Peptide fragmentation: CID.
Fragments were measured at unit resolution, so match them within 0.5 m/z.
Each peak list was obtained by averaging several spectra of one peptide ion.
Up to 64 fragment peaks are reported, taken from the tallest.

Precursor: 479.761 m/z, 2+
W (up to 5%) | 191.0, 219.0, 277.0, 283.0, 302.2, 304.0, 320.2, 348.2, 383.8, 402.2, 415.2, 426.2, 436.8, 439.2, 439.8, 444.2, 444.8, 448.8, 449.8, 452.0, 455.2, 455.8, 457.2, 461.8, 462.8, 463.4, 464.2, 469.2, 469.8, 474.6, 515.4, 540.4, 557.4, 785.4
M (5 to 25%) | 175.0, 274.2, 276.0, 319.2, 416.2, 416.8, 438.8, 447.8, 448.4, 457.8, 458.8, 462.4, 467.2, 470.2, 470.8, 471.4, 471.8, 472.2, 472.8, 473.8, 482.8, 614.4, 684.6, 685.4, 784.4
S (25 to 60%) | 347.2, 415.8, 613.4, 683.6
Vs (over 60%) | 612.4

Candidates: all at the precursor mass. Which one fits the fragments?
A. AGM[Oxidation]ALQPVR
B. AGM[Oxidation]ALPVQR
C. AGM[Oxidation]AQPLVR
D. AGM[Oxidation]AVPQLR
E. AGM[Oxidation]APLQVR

E, which is AGM[Oxidation]APLQVR. b and y ions matched in the spectrum: 10 for A, 10 for B, 10 for C, 9 for D and 13 for E.

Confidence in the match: secure, 99%
Peak labels: {"274.2": "y2", "276.0": "b3", "319.2": "a4", "347.2": "b4", "402.2": "y3", "415.8": "y7++", "426.2": "b5-H2O", "444.2": "b5", "470.8": "prec-H2O++", "515.4": "y4", "557.4": "b6", "612.4": "y5", "613.4": "y5 iso1", "683.6": "y6", "684.6": "y6 iso1", "784.4": "b8", "785.4": "b8 iso1"}